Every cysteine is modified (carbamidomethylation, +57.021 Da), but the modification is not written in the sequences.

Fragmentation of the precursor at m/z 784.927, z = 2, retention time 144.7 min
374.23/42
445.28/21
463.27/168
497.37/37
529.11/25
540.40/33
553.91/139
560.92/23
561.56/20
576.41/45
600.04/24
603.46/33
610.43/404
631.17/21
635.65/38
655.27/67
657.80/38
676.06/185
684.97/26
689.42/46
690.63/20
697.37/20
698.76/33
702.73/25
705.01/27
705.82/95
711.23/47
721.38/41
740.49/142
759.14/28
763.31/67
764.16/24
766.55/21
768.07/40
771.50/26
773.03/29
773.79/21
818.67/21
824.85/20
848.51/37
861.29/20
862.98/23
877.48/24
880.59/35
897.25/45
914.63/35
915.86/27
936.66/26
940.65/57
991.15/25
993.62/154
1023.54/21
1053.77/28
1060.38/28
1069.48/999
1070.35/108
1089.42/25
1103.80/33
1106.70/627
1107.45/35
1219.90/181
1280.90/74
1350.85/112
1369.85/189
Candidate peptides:
- [+43.0058]-RLLNDPQLILMEA, probability 70%
Fragment matches: 445.28 = y4-H2O, 463.27 = y4, 540.40 = b4, 553.91 = b9(2+), 576.41 = y5, 610.43 = b10(2+), 655.27 = b5, 676.06 = b11(2+), 689.42 = y6, 740.49 = b12(2+), 880.59 = b7, 914.63 = y8, 993.62 = b8, 1106.70 = b9, 1219.90 = b10, 1350.85 = b11, 1369.85 = y12

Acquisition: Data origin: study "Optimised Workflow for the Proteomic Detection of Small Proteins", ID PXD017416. Taxonomy: Bacillus subtilis subsp. subtilis str. 168. Experimental condition: strain: 168 trp+; material: cells; extract: Lys-C digest; method: LTQ Orbitrap Elite, CID. The spectra were recorded with CID fragmentation. Fragment masses are of low resolution, good to about 0.5 m/z.